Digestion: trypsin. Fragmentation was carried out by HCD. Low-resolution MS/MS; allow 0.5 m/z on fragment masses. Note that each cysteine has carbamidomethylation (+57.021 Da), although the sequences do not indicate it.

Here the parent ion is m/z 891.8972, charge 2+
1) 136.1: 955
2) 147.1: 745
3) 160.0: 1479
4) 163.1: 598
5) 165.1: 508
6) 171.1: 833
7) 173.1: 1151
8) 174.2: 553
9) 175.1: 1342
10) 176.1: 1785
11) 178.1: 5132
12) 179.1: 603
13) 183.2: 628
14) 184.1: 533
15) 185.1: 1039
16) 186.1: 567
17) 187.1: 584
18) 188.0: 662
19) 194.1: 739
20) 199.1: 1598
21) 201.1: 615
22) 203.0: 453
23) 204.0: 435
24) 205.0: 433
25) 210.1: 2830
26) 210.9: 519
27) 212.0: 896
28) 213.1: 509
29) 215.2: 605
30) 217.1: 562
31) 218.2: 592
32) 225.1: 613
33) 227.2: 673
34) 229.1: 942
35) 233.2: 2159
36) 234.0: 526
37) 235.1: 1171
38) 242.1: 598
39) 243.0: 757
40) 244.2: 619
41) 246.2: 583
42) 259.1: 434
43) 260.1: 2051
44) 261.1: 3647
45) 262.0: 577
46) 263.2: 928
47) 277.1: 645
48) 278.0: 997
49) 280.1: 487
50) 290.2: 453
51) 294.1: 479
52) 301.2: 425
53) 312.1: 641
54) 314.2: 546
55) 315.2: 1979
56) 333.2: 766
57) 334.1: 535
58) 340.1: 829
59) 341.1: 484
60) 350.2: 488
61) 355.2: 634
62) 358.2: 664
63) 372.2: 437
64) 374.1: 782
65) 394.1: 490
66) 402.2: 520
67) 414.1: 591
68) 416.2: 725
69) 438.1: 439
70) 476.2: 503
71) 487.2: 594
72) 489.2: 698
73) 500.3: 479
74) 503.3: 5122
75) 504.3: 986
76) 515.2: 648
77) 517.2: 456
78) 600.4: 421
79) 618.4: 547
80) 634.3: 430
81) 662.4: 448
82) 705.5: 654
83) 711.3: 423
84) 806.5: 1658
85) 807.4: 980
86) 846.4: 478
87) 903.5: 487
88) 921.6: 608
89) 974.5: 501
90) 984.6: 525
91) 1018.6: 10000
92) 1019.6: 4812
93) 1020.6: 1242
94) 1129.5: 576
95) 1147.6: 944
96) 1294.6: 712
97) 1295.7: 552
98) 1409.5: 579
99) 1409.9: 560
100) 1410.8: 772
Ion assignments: 175.1: y1 +R, 503.3: y5, 806.5: y8 +TSD, 921.6: y9 +D, 1018.6: y10 +P, 1147.6: y11 +E, 1294.6: y12 +F, 261.1: b2 +ME, 489.2: b4 +LD, 600.4: y6-H2O, 903.5: y9-H2O, 1129.5: y11-H2O, 233.2: a2, 504.3: y5 13C, 807.4: y8 13C, 1019.6: y10 13C, 1295.7: y12 13C
First choice: MELDFEPDTSDGGTLR
Confidence: 0.99
Theoretical neutral mass: 1781.7778 Da | Precursor error: +1.2 ppm | Precursor neutral mass: 1781.780 Da